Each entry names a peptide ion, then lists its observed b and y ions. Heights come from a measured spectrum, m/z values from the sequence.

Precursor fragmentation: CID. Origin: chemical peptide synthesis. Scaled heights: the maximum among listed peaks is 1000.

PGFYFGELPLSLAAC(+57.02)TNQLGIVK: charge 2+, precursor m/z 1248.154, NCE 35
#1 359.2653 2 (y3)
#2 416.2867 23 (y4)
#3 465.2133 25 (b4)
#4 529.3708 19 (y5)
#5 612.2817 231 (b5)
#6 644.3581 8 (y12++)
#7 657.4294 23 (y6)
#8 669.3031 30 (b6)
#9 744.4161 5 (y14++)
#10 771.4723 41 (y7)
#11 792.9425 11 (y15++)
#12 798.3457 153 (b7)
#13 849.4846 14 (y16++)
#14 872.5200 52 (y8)
#15 911.4298 387 (b8)
#16 942.5166 14 (y18++)
#17 1008.4825 27 (b9)
#18 1032.5507 130 (y9)
#19 1097.5825 20 (y20++)
#20 1103.5878 212 (y10)
#21 1121.5667 105 (b10)
#22 1174.6249 242 (y11)
#23 1199.6274 8 (y22++)
#24 1208.5986 70 (b11)
#25 1287.7090 101 (y12)
#26 1321.6827 65 (b12)
#27 1374.7410 180 (y13)
#28 1392.7198 96 (b13)
#29 1463.7570 40 (b14)
#30 1487.8251 29 (y14)
#31 1584.8778 1000 (y15)
#32 1623.7876 26 (b15)
#33 1697.9619 172 (y16)
#34 1724.8352 69 (b16)
#35 1827.0044 20 (y17)
#36 1838.8782 9 (b17)
#37 1884.0259 188 (y18)
#38 1966.9368 14 (b18)

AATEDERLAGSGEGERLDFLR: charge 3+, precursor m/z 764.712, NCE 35
#1 218.1394 1 (y3++)
#2 244.1292 5 (b3)
#3 275.6528 1 (y4++)
#4 288.2030 7 (y2)
#5 332.1949 1 (y5++)
#6 373.1718 3 (b4)
#7 387.1748 2 (b7++)
#8 435.2714 342 (y3)
#9 474.7667 4 (y7++)
#10 479.2354 3 (b9++)
#11 488.1987 5 (b5)
#12 503.2774 205 (y8++)
#13 550.2984 41 (y4)
#14 551.2622 14 (b11++)
#15 617.2413 12 (b6)
#16 639.8255 15 (y11++)
#17 644.2942 8 (b13++)
#18 663.3824 68 (y5)
#19 668.3362 89 (y12++)
#20 672.8049 8 (b14++)
#21 703.8548 116 (y13++)
#22 737.3262 17 (b15++)
#23 760.3968 1 (y14++)
#24 773.3424 27 (b7)
#25 819.4835 9 (y6)
#26 838.4474 18 (y15++)
#27 871.9188 16 (b17++)
#28 886.4265 27 (b8)
#29 902.9686 14 (y16++)
#30 929.4323 1000 (b18++)
#31 948.5261 2 (y7)
#32 957.4636 28 (b9)
#33 960.4821 6 (y17++)
#34 1002.9665 116 (b19++)
#35 1005.5476 6 (y8)
#36 1014.4850 17 (b10)
#37 1025.0034 6 (y18++)
#38 1059.5085 228 (b20++)
#39 1075.5272 6 (y19++)
#40 1101.5171 13 (b11)
#41 1134.5902 1 (y9)
#42 1158.5386 13 (b12)
#43 1191.6117 1 (y10)
#44 1278.6437 1 (y11)
#45 1287.5812 100 (b13)
#46 1335.6652 1 (y12)
#47 1344.6027 4 (b14)
#48 1406.7023 1 (y13)
#49 1473.6453 25 (b15)
#50 1519.7864 1 (y14)
#51 1857.8573 1 (b18)

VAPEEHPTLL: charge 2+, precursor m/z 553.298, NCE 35
#1 171.1128 15 (b2)
#2 245.1860 5 (y2)
#3 268.1656 1 (b3)
#4 332.1585 1 (b6++)
#5 346.2336 1 (y3)
#6 380.6848 1 (b7++)
#7 397.2082 2 (b4)
#8 419.7189 1 (y7++)
#9 431.2087 2 (b8++)
#10 443.2864 21 (y4)
#11 468.2453 1000 (y8++)
#12 487.7507 35 (b9++)
#13 503.7638 28 (y9++)
#14 526.2507 5 (b5)
#15 580.3453 5 (y5)
#16 663.3097 13 (b6)
#17 709.3879 4 (y6)
#18 760.3624 1 (b7)
#19 838.4305 3 (y7)
#20 861.4101 4 (b8)
#21 935.4833 108 (y8)
#22 974.4942 6 (b9)
#23 1006.5204 1 (y9)

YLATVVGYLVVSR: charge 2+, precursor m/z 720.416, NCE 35
#1 262.1510 79 (y2)
#2 277.1547 83 (b2)
#3 348.1918 44 (b3)
#4 361.2194 164 (y3)
#5 397.2320 4 (y7++)
#6 449.2395 55 (b4)
#7 460.2878 254 (y4)
#8 496.3004 1 (y9++)
#9 548.3079 248 (b5)
#10 573.3719 128 (y5)
#11 582.3428 24 (y11++)
#12 638.8848 1 (y12++)
#13 647.3763 210 (b6)
#14 704.3978 74 (b7)
#15 736.4352 201 (y6)
#16 793.4567 793 (y7)
#17 867.4611 44 (b8)
#18 892.5251 1000 (y8)
#19 980.5452 102 (b9)
#20 991.5935 154 (y9)
#21 1079.6135 137 (b10)
#22 1092.6411 141 (y10)
#23 1163.6783 203 (y11)
#24 1178.6820 89 (b11)
#25 1265.7140 29 (b12)
#26 1276.7623 5 (y12)